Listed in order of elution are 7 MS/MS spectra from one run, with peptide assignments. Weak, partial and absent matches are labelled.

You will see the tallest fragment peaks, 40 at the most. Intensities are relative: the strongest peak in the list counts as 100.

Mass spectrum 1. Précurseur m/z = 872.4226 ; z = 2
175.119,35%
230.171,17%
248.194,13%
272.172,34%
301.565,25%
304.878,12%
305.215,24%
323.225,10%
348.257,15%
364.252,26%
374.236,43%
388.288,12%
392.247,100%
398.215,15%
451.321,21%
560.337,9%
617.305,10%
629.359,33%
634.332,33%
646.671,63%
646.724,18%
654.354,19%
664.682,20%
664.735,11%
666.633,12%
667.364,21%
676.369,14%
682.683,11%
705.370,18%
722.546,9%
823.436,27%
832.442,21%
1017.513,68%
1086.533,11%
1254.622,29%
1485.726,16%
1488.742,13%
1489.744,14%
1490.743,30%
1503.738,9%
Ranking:
  (+304.21)-SPAS(+79.97)PSQAPYAQR - 99%
Precursor error: -0.4 ppm
Measured neutral mass: 1742.831 Da
Peaks accounted for: 392.247: b1 | 1017.513: y9 | 175.119: y1 | 629.359: b4-H3PO4 | 634.332: y5 | 1254.622: y12-H3PO4 | 823.436: precursor-H3PO4^2+ | 364.252: a1 | 305.215: intact tag | 705.370: y6 | 1086.533: y10-H3PO4 | 617.305: y5-NH3 | 560.337: b3

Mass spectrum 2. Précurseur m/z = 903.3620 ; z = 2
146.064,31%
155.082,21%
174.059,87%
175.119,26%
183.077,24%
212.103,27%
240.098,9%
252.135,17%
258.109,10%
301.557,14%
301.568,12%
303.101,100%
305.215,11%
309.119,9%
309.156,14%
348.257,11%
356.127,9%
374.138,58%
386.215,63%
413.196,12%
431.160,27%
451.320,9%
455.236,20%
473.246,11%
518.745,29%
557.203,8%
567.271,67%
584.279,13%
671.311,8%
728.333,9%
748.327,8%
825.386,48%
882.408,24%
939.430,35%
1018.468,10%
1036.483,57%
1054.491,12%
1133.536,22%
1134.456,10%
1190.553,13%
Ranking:
  (+42.01)-MEAGSGPPGGPGSES(+79.97)PNR - 75%
  (+42.01)-MEAGSGPPGGPGS(+79.97)ESPNR - 25%
Too few site-determining ions to place the modification firmly.
Measured neutral mass: 1804.709 Da
Peaks accounted for (top candidate): 303.101: b2 | 174.059: b1 | 567.271: y12-H3PO4^2+ | 386.215: y3 | 374.138: b3 | 1036.483: y11-H3PO4 | 825.386: y8-H3PO4 | 939.430: y10-H3PO4 | 146.064: a1 | 518.745: y11-H3PO4^2+ | 431.160: b4 | 212.103: int. PN | 175.119: y1 | 882.408: y9-H3PO4 | 1133.536: y12-H3PO4 | 155.082: int. GP | 455.236: y4-H3PO4 | 252.135: int. GPP | 309.156: int. GPPG | 584.279: y5-H3PO4 | 1190.553: y13-H3PO4 | 1134.456: y11 | 258.109: int. EAG | 240.098: int. EAG-H2O | 728.333: y7-H3PO4 | 356.127: b3-H2O | 671.311: y6-H3PO4 | 557.203: b6-H2O

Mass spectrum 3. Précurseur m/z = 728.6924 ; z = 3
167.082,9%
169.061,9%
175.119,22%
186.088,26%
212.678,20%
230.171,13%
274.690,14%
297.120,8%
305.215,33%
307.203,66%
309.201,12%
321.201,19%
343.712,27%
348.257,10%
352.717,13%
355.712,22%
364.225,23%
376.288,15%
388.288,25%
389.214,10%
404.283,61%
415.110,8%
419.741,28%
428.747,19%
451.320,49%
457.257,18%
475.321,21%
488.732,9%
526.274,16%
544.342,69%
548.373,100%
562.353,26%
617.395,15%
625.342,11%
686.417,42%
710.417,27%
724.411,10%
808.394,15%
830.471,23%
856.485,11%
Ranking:
  (+304.21)-VAS(+79.97)PSQGQVGSSS(+79.97)PK(+304.21) - 85%
  (+304.21)-VASPS(+79.97)QGQVGSSS(+79.97)PK(+304.21) - 10%
Too few site-determining ions to place the modification firmly.
Precursor error: +1.5 ppm
Measured neutral mass: 2183.055 Da
Peaks accounted for (top candidate): 548.373: y2 | 544.342: b3-H3PO4 | 404.283: b1 | 451.320: y1 | 305.215: intact tag | 186.088: int. QG | 475.321: b2 | 808.394: b5-H2O | 617.395: y3-H3PO4 | 376.288: a1 | 274.690: y2^2+ | 352.717: y4-H3PO4^2+ | 309.201: y3-H3PO4^2+ | 856.485: b6-H3PO4

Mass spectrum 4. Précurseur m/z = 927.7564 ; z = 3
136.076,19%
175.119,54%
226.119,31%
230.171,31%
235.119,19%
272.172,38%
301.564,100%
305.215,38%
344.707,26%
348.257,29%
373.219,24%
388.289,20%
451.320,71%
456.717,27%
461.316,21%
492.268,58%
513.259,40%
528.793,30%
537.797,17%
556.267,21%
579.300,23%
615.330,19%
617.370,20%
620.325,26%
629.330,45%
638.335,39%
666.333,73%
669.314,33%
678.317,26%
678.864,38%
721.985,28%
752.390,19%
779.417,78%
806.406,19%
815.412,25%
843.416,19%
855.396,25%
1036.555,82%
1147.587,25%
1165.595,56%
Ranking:
  (+304.21)-RSS(+79.97)AGS(+79.97)LESNVEGSIISSPHM(+15.99)R - 30%
  (+304.21)-RS(+79.97)SAGS(+79.97)LESNVEGSIISSPHM(+15.99)R - 15%
  (+304.21)-RSS(+79.97)AGSLESNVEGS(+79.97)IISSPHM(+15.99)R - 15%
  (+304.21)-RSS(+79.97)AGSLESNVEGSIISS(+79.97)PHM(+15.99)R - 10%
  something else - 30%
Too few site-determining ions to place the modification firmly.
Measured neutral mass: 2780.247 Da
Peaks accounted for (top candidate): 1036.555: y10-CH4SO | 779.417: y7-CH4SO | 666.333: y6-CH4SO | 492.268: y4-CH4SO | 1165.595: y11-CH4SO | 175.119: y1 | 513.259: b7-H3PO4^2+ | 305.215: intact tag | 456.717: b6-H3PO4^2+ | 344.707: b4-H3PO4^2+ | 678.317: b10-H3PO4^2+ | 815.412: a5 | 373.219: b5-H3PO4^2+ | 579.300: y5-CH4SO | 461.316: b1 | 556.267: y4 | 617.370: b3-H3PO4 | 843.416: b5

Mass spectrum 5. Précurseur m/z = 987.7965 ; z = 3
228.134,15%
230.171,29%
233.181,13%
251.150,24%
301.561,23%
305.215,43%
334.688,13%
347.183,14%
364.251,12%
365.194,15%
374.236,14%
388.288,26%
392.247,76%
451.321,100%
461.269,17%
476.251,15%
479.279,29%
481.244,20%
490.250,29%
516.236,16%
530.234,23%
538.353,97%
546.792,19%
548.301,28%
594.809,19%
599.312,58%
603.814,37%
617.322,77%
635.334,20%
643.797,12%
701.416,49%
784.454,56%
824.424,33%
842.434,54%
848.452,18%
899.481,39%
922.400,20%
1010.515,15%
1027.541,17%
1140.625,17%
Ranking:
  (+304.21)-SSS(+79.97)S(+79.97)PQHLNVQQLQDM(+15.99)YSK(+304.21) - 85%
  something else - 15%
Precursor error: +1.3 ppm
Measured neutral mass: 2960.368 Da
Peaks accounted for: 451.321: y1 | 538.353: y2 | 392.247: b1 | 784.454: y4-CH4SO | 701.416: y3 | 305.215: intact tag | 899.481: y5-CH4SO | 479.279: b2 | 548.301: b3-H3PO4 | 848.452: y4 | 1140.625: y7-CH4SO | 1027.541: y6-CH4SO | 461.269: b2-H2O | 365.194: int. HLN | 364.251: a1

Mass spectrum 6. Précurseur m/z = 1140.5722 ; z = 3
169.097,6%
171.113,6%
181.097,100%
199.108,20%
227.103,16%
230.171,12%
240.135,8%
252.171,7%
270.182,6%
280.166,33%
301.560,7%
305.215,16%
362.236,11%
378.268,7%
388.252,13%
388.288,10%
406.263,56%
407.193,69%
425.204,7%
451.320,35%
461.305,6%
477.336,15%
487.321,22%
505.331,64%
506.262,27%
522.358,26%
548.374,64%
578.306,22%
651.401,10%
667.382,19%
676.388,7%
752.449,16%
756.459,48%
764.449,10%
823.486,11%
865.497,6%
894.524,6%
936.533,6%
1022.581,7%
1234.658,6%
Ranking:
  (+304.21)-TVPAT(+79.97)PPRTGSPLTVAT(+79.97)GNDQAATEAK(+304.21) - 45%
  (+304.21)-TVPAT(+79.97)PPRTGSPLT(+79.97)VATGNDQAATEAK(+304.21) - 30%
  (+304.21)-TVPAT(+79.97)PPRTGS(+79.97)PLTVATGNDQAATEAK(+304.21) - 10%
  something else - 15%
Too few site-determining ions to place the modification firmly.
Measured neutral mass: 3418.695 Da
Peaks accounted for (top candidate): 505.331: b2 | 406.263: b1 | 756.459: b5-H3PO4 | 451.320: y1 | 522.358: y2 | 487.321: b2-H2O | 305.215: intact tag | 752.449: y4 | 477.336: a2 | 823.486: y5 | 651.401: y3 | 1022.581: y7 | 378.268: a1 | 676.388: b11-H3PO4^2+ | 894.524: y6 | 1234.658: y22-H3PO4^2+

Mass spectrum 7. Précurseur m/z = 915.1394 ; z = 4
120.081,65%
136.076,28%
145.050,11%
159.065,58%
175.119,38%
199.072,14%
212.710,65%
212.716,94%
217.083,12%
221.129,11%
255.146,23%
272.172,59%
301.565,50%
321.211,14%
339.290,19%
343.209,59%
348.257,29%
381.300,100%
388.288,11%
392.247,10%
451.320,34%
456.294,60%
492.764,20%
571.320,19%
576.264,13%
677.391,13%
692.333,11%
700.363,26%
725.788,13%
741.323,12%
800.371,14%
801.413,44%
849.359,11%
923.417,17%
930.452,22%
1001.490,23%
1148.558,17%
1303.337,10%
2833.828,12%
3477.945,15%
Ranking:
  (+304.21)-RTDS(+79.97)THS(+79.97)SNESEYTFSSEFAETEDIAPR - 50%
  (+304.21)-RTDST(+79.97)HS(+79.97)SNESEYTFSSEFAETEDIAPR - 40%
  something else - 10%
Too few site-determining ions to place the modification firmly.
Measured neutral mass: 3656.528 Da
Peaks accounted for (top candidate): 120.081: imm. F | 456.294: y4 | 343.209: y3 | 272.172: y2 | 801.413: y7 | 175.119: y1 | 136.076: imm. Y | 700.363: y6 | 255.146: y2-NH3 | 1001.490: y9 | 930.452: y8 | 492.764: b6-H3PO4^2+ | 571.320: y5 | 923.417: y16-NH3^2+ | 1148.558: y10 | 199.072: int. TD-H2O | 576.264: b7-H3PO4^2+ | 725.788: b9^2+ | 677.391: b3 | 217.083: int. TD | 741.323: b10-H3PO4^2+ | 849.359: b12-H3PO4^2+

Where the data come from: This sample is of Mus musculus origin. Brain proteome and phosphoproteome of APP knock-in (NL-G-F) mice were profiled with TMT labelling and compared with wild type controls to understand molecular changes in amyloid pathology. Sample conditions: material: brain. Digestion: trypsin. Fragmentation by HCD; spectra measured on Q Exactive HF.